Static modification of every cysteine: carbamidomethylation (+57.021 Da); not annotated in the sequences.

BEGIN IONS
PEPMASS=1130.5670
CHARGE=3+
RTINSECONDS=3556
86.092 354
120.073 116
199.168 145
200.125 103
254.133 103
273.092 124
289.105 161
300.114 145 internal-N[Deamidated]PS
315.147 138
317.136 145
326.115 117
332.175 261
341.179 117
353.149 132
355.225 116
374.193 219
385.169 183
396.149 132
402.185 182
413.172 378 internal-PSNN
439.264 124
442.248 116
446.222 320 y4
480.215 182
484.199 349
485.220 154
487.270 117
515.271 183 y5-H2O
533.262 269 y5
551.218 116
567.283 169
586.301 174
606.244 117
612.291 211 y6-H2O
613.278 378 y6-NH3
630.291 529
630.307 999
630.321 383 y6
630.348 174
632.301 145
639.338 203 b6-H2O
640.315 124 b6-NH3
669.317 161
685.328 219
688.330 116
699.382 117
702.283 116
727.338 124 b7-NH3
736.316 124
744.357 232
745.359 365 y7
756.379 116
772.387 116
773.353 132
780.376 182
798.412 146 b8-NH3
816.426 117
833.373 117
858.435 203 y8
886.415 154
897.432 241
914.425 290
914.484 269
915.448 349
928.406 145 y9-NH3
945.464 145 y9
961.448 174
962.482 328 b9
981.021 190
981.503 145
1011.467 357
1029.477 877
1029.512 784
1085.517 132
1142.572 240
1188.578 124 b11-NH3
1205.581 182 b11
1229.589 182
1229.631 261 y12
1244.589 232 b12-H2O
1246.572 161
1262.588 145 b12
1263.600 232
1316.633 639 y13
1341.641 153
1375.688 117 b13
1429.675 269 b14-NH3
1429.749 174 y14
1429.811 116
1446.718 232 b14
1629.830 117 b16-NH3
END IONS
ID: LLSNTQSAFDQGIALSSNIISAVNSLN[Deamidated]PSNNAK
Match confidence: 90%
Lower-ranked matches: -
Calculated monoisotopic mass: 3388.7110 Da
Share of listed intensity explained: 33%
Bond coverage: 14 of 32
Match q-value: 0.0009
Source protein: Hop family outer membrane protein HopL (hopL, A0AAW8XG43)
Residues: 142-174
Taxon: Helicobacter pylori
Observed mass: 3388.679 Da
Order taken from the database: L1-F9, D10-Q11, L15-I19, A22-N24, N30-K33

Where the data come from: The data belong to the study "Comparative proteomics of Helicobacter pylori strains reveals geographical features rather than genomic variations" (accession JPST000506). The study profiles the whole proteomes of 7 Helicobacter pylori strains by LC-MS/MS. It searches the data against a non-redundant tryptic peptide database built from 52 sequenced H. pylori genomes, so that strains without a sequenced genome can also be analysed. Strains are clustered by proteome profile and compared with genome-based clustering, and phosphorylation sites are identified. The sample: organism: Helicobacter pylori. Enzymatic digestion was performed using trypsin.